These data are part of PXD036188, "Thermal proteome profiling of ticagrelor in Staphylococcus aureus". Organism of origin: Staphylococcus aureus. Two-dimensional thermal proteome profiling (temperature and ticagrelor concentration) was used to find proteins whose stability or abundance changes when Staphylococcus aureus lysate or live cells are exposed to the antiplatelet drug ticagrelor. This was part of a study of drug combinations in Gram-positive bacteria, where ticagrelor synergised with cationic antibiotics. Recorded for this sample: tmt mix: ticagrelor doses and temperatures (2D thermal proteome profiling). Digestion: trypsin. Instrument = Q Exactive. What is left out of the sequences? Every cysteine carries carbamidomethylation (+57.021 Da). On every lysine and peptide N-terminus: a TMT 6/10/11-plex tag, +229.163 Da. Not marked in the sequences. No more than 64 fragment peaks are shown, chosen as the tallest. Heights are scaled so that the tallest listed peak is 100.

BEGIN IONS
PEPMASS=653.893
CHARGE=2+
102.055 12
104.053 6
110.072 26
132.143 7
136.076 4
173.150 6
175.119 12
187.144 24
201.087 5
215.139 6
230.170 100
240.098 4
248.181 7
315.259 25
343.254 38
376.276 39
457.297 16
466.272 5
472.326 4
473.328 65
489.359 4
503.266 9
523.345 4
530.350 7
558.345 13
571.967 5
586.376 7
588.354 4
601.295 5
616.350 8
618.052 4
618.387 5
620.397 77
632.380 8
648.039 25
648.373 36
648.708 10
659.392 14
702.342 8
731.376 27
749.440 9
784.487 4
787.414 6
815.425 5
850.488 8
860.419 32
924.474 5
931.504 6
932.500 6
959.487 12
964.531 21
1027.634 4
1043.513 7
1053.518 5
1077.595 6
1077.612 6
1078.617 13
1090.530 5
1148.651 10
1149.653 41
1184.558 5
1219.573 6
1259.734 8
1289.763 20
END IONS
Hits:
  INTEPFK [very strong]
Elemental formula: C55[13C]8H101N11[15N]2O16 | Matched intensity: 40% | Bonds covered: 6 of 6 | Measured neutral mass: 1305.771 Da
What each peak is:
- 102.055: imm. E
- 230.170: tag ion
- 315.259: a1
- 343.254: b1
- 376.276: y1
- 457.297: b2
- 523.345: y2
- 530.350: a3
- 558.345: b3
- 620.397: y3
- 749.440: y4
- 850.488: y5
- 931.504: b6
- 932.500: b6 M+1
- 964.531: y6